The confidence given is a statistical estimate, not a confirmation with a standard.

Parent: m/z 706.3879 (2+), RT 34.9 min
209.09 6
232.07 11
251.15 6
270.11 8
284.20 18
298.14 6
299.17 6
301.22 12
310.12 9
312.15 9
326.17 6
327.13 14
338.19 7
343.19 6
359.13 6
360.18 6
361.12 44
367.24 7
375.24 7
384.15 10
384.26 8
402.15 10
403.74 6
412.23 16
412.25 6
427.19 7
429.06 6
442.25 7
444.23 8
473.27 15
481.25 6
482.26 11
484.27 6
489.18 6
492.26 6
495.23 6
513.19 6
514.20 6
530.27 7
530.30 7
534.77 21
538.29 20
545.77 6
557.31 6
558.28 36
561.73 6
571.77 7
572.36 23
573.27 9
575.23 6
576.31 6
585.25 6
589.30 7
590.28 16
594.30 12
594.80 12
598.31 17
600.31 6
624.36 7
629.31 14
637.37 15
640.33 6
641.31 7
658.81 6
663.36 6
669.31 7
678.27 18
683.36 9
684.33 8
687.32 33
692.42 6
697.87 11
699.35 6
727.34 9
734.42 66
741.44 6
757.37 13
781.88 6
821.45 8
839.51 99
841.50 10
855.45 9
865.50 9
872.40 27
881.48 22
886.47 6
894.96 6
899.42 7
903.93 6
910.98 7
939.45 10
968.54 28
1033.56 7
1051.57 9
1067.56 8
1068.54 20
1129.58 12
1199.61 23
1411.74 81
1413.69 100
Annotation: 839.51 -> y_8 | 968.54 -> y_9 | 1199.61 -> y_11 | 572.36 -> y_5 | 284.20 -> b_3 | 473.27 -> y_4 | 697.87 -> parent-NH3++ | 727.34 -> b_7 | 573.27 -> b_5 | 444.23 -> b_4 | 600.31 -> y_11++
Shortlist: {"IVAC(+57.02)EPGLVGQLR": "99%"}
Mods: carbamidomethylation on C4
Molecular formula: C61H106N18O18S
Theoretical neutral mass: 1410.7653 Da
Share of listed intensity explained: 18%
Cleavages seen: 7 of 12
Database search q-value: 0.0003
Taxon: Caulobacter vibrioides
Observed mass: 1410.761 Da
Stretches of unproven order: I1-V2, P6-G7, G10-R13
Probably mixed in: ESQGEFPVYISR (2+), giving 375.24 -> y_3 | 538.29 -> y_4 | 637.37 -> y_5 | 678.27 -> b_6 | 734.42 -> y_6 | 881.48 -> y_7

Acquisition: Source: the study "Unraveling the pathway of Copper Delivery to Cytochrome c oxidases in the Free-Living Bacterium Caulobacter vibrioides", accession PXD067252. The sample analysed here came from Caulobacter vibrioides NA1000. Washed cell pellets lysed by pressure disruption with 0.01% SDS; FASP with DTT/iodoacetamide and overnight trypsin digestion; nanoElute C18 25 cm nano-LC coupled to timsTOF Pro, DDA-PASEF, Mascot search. Sample conditions: strain: NA1000; material: whole cells. The protein sample was treated with trypsin for digestion. Instrument of acquisition: timsTOF Pro.